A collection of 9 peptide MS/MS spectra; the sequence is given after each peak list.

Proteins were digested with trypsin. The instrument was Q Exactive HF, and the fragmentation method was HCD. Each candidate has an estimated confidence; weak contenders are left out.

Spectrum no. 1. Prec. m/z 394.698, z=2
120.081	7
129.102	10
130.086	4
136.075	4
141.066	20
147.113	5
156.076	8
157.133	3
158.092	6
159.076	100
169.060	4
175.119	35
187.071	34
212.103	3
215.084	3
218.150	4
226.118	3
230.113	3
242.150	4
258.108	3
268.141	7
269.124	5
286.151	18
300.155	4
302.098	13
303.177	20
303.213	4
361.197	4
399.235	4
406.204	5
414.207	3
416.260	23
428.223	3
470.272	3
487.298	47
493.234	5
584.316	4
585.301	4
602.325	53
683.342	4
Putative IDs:
* DADALQR (0.99)
Modifications: none
Explained intensity: 77%
Precursor neutral mass: 787.381 Da
Order not fixed by the main ion series: D1-A2
Peak identities:
120.081	7	unknown
129.102	10	unknown
130.086	4	unknown
136.075	4	unknown
141.066	20	unknown
147.113	5	unknown
156.076	8	unknown
157.133	3	unknown
158.092	6	y1-17
159.076	100	a2
169.060	4	b2-18
175.119	35	y1
187.071	34	b2
212.103	3	unknown
215.084	3	unknown
218.150	4	unknown
226.118	3	unknown
230.113	3	unknown
242.150	4	internal LQ
258.108	3	internal ADA
268.141	7	unknown
269.124	5	unknown
286.151	18	y2-17
300.155	4	internal DAL
302.098	13	b3
303.177	20	y2
303.213	4	unknown
361.197	4	unknown
399.235	4	y3-17
406.204	5	unknown
414.207	3	unknown
416.260	23	y3
428.223	3	unknown
470.272	3	y4-17
487.298	47	y4
493.234	5	unknown
584.316	4	y5-18
585.301	4	y5-17
602.325	53	y5
683.342	4	unknown

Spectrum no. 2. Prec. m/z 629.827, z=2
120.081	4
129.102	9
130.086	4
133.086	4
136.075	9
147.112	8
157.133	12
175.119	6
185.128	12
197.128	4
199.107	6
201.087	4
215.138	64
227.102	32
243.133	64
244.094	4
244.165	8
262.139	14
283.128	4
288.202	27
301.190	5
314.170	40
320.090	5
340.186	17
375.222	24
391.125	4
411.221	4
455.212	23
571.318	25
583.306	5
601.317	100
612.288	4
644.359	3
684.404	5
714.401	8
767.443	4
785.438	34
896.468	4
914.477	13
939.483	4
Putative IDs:
* LAAGDM(+15.99)IPADLR (0.90)
Modifications: oxidation on M6
Explained intensity: 15%
Precursor neutral mass: 1257.639 Da
Order not fixed by the main ion series: L1-A2, A3-M6, P8-D10
Peak identities:
120.081	4	unknown
129.102	9	unknown
130.086	4	unknown
133.086	4	unknown
136.075	9	unknown
147.112	8	unknown
157.133	12	a2
175.119	6	y1
185.128	12	b2
197.128	4	unknown
199.107	6	unknown
201.087	4	unknown
215.138	64	unknown
227.102	32	unknown
243.133	64	unknown
244.094	4	unknown
244.165	8	unknown
262.139	14	unknown
283.128	4	unknown
288.202	27	y2
301.190	5	unknown
314.170	40	unknown
320.090	5	unknown
340.186	17	unknown
375.222	24	unknown
391.125	4	unknown
411.221	4	unknown
455.212	23	unknown
571.318	25	y5
583.306	5	unknown
601.317	100	unknown
612.288	4	unknown
644.359	3	unknown
684.404	5	y6
714.401	8	unknown
767.443	4	y7-64
785.438	34	unknown
896.468	4	unknown
914.477	13	unknown
939.483	4	y9-64

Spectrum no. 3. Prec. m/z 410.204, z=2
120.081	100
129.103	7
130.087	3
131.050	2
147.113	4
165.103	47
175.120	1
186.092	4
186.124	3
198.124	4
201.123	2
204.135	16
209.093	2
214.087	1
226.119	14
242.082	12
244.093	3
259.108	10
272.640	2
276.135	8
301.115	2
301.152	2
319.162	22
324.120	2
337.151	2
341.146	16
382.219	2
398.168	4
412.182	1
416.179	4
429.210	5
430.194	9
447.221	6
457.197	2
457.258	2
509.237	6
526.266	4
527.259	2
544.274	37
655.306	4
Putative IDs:
* FQPQDGK (0.99)
Modifications: none
Explained intensity: 75%
Precursor neutral mass: 818.393 Da
Order not fixed by the main ion series: F1-Q2
Peak identities:
120.081	100	immonium F
129.103	7	y1-18
130.087	3	y1-17
131.050	2	unknown
147.113	4	y1
165.103	47	unknown
175.120	1	unknown
186.092	4	unknown
186.124	3	y2-18
198.124	4	internal QP-28
201.123	2	unknown
204.135	16	y2
209.093	2	unknown
214.087	1	unknown
226.119	14	internal QP
242.082	12	unknown
244.093	3	internal QD
259.108	10	b2-17
272.640	2	y5^2+
276.135	8	b2
301.115	2	internal QDG
301.152	2	y3-18
319.162	22	y3
324.120	2	unknown
337.151	2	unknown
341.146	16	internal PQD
382.219	2	unknown
398.168	4	internal PQDG
412.182	1	unknown
416.179	4	unknown
429.210	5	y4-18
430.194	9	y4-17
447.221	6	y4
457.197	2	unknown
457.258	2	unknown
509.237	6	unknown
526.266	4	y5-18
527.259	2	unknown
544.274	37	y5
655.306	4	y6-17

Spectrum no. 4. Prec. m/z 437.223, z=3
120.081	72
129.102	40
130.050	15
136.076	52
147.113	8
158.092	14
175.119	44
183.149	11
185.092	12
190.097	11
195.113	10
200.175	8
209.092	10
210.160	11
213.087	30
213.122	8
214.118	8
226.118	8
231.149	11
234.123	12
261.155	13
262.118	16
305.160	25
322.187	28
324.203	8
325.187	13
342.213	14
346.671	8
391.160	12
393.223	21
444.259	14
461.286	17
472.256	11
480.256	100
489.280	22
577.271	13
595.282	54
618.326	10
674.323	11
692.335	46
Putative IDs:
* KVNFEPDSAFR (0.99)
Modifications: none
Explained intensity: 75%
Precursor neutral mass: 1308.647 Da
Order not fixed by the main ion series: K1-N3
Peak identities:
120.081	72	immonium F
129.102	40	unknown
130.050	15	unknown
136.076	52	unknown
147.113	8	unknown
158.092	14	y1-17
175.119	44	y1
183.149	11	unknown
185.092	12	internal PD-28
190.097	11	unknown
195.113	10	unknown
200.175	8	a2
209.092	10	unknown
210.160	11	b2-18
213.087	30	internal PD
213.122	8	unknown
214.118	8	internal VN
226.118	8	unknown
231.149	11	unknown
234.123	12	internal NF-28
261.155	13	unknown
262.118	16	internal NF
305.160	25	y2-17
322.187	28	y2
324.203	8	b3-18
325.187	13	b3-17
342.213	14	b3
346.671	8	y6^2+
391.160	12	internal NFE
393.223	21	y3
444.259	14	unknown
461.286	17	a4
472.256	11	b4-17
480.256	100	y4
489.280	22	b4
577.271	13	y5-18
595.282	54	y5
618.326	10	b5
674.323	11	y6-18
692.335	46	y6

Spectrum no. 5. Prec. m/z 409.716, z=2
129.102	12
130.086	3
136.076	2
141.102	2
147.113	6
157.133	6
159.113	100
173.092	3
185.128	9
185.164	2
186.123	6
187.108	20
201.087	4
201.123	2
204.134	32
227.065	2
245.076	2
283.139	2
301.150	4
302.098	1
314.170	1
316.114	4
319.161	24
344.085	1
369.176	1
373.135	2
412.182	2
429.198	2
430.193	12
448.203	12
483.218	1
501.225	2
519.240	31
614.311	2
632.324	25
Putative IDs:
* SVIAEDGK (0.99)
Modifications: none
Explained intensity: 96%
Precursor neutral mass: 817.417 Da
Order not fixed by the main ion series: S1-V2
Peak identities:
129.102	12	y1-18
130.086	3	y1-17
136.076	2	unknown
141.102	2	unknown
147.113	6	y1
157.133	6	internal IA-28
159.113	100	a2
173.092	3	internal AE-28
185.128	9	internal IA
185.164	2	unknown
186.123	6	y2-18
187.108	20	b2
201.087	4	internal AE
201.123	2	unknown
204.134	32	y2
227.065	2	internal ED-18
245.076	2	internal ED
283.139	2	unknown
301.150	4	y3-18
302.098	1	internal EDG
314.170	1	internal IAE
316.114	4	internal AED
319.161	24	y3
344.085	1	unknown
369.176	1	unknown
373.135	2	internal AEDG
412.182	2	unknown
429.198	2	internal IAED
430.193	12	y4-18
448.203	12	y4
483.218	1	unknown
501.225	2	y5-18
519.240	31	y5
614.311	2	y6-18
632.324	25	y6

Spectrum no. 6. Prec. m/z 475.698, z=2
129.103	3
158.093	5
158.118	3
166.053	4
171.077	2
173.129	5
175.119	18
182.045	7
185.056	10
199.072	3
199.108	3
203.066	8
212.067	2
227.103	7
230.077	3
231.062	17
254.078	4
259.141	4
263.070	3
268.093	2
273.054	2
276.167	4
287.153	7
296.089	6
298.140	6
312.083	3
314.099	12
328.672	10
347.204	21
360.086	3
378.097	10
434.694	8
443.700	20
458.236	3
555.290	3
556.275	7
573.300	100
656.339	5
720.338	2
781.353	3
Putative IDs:
* DDM(+15.99)PEATR (0.99)
Modifications: oxidation on M3
Explained intensity: 77%
Precursor neutral mass: 949.381 Da
Order not fixed by the main ion series: P4-E5
Peak identities:
129.103	3	unknown
158.093	5	y1-17
158.118	3	unknown
166.053	4	unknown
171.077	2	unknown
173.129	5	unknown
175.119	18	y1
182.045	7	unknown
185.056	10	unknown
199.072	3	unknown
199.108	3	internal PE-28
203.066	8	a2
212.067	2	unknown
227.103	7	internal PE
230.077	3	unknown
231.062	17	b2
254.078	4	unknown
259.141	4	y2-17
263.070	3	internal DM(+15.99)
268.093	2	unknown
273.054	2	unknown
276.167	4	y2
287.153	7	y5^2+
296.089	6	unknown
298.140	6	internal PEA
312.083	3	unknown
314.099	12	b3-64
328.672	10	unknown
347.204	21	y3
360.086	3	b3-18
378.097	10	b3
434.694	8	unknown
443.700	20	p-64^2+
458.236	3	y4-18
555.290	3	y5-18
556.275	7	y5-17
573.300	100	y5
656.339	5	y6-64
720.338	2	y6
781.353	3	unknown

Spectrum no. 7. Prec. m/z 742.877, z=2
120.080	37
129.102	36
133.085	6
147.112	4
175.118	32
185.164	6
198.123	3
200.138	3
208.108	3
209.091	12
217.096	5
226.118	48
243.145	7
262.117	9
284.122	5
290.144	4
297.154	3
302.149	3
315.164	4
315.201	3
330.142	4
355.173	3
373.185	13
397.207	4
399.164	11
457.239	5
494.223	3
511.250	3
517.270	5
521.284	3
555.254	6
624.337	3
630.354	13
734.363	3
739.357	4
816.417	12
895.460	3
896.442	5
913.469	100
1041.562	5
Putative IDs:
* (-17.03)-QAFNKPGELNIDR (0.99)
Modifications: cyclisation to pyroglutamate on the N-terminus
Explained intensity: 61%
Precursor neutral mass: 1483.739 Da
Order not fixed by the main ion series: Q1-F3, G7-E8, N10-I11
Peak identities:
120.080	37	immonium F
129.102	36	unknown
133.085	6	unknown
147.112	4	unknown
175.118	32	y1
185.164	6	unknown
198.123	3	unknown
200.138	3	unknown
208.108	3	unknown
209.091	12	unknown
217.096	5	unknown
226.118	48	unknown
243.145	7	internal NK
262.117	9	internal FN
284.122	5	internal PGE
290.144	4	y2
297.154	3	unknown
302.149	3	a3
315.164	4	unknown
315.201	3	unknown
330.142	4	b3
355.173	3	unknown
373.185	13	unknown
397.207	4	internal PGEL
399.164	11	unknown
457.239	5	y8^2+
494.223	3	unknown
511.250	3	internal PGELN
517.270	5	y4
521.284	3	y9^2+
555.254	6	b5-17
624.337	3	unknown
630.354	13	y5
734.363	3	p-17^2+
739.357	4	unknown
816.417	12	y7
895.460	3	y8-18
896.442	5	y8-17
913.469	100	y8
1041.562	5	y9

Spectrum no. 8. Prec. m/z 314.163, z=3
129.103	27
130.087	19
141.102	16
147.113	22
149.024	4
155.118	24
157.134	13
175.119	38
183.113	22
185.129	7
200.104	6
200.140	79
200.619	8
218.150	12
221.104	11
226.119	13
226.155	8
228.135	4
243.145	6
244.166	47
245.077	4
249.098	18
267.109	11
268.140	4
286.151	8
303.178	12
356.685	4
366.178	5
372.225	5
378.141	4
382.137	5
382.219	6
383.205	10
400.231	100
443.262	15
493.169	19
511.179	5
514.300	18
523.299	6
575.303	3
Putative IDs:
* VEHEDIAK (0.90)
Modifications: none
Explained intensity: 27%
Precursor neutral mass: 939.467 Da
Order not fixed by the main ion series: V1-E2, E4-I6
Peak identities:
129.103	27	y1-18
130.087	19	y1-17
141.102	16	unknown
147.113	22	y1
149.024	4	unknown
155.118	24	unknown
157.134	13	unknown
175.119	38	unknown
183.113	22	unknown
185.129	7	unknown
200.104	6	unknown
200.140	79	y2-18
200.619	8	unknown
218.150	12	y2
221.104	11	unknown
226.119	13	unknown
226.155	8	unknown
228.135	4	unknown
243.145	6	unknown
244.166	47	unknown
245.077	4	unknown
249.098	18	unknown
267.109	11	unknown
268.140	4	unknown
286.151	8	unknown
303.178	12	unknown
356.685	4	y6^2+
366.178	5	b3
372.225	5	unknown
378.141	4	unknown
382.137	5	unknown
382.219	6	unknown
383.205	10	unknown
400.231	100	unknown
443.262	15	unknown
493.169	19	unknown
511.179	5	unknown
514.300	18	unknown
523.299	6	unknown
575.303	3	y5

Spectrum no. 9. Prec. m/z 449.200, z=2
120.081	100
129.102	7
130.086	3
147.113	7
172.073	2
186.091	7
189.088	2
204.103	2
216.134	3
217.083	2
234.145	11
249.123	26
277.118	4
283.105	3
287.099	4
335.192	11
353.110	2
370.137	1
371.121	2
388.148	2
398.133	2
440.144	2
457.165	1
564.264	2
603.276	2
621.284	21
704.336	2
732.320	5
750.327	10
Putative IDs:
* FEGNDTSK (0.99)
Modifications: none
Explained intensity: 91%
Precursor neutral mass: 896.385 Da
Order not fixed by the main ion series: N4-D5
Peak identities:
120.081	100	immonium F
129.102	7	y1-18
130.086	3	y1-17
147.113	7	y1
172.073	2	internal GN
186.091	7	unknown
189.088	2	internal TS
204.103	2	unknown
216.134	3	y2-18
217.083	2	internal DT
234.145	11	y2
249.123	26	a2
277.118	4	b2
283.105	3	unknown
287.099	4	internal GND
335.192	11	y3
353.110	2	unknown
370.137	1	unknown
371.121	2	unknown
388.148	2	internal GNDT
398.133	2	unknown
440.144	2	unknown
457.165	1	unknown
564.264	2	y5
603.276	2	y6-18
621.284	21	y6
704.336	2	unknown
732.320	5	y7-18
750.327	10	y7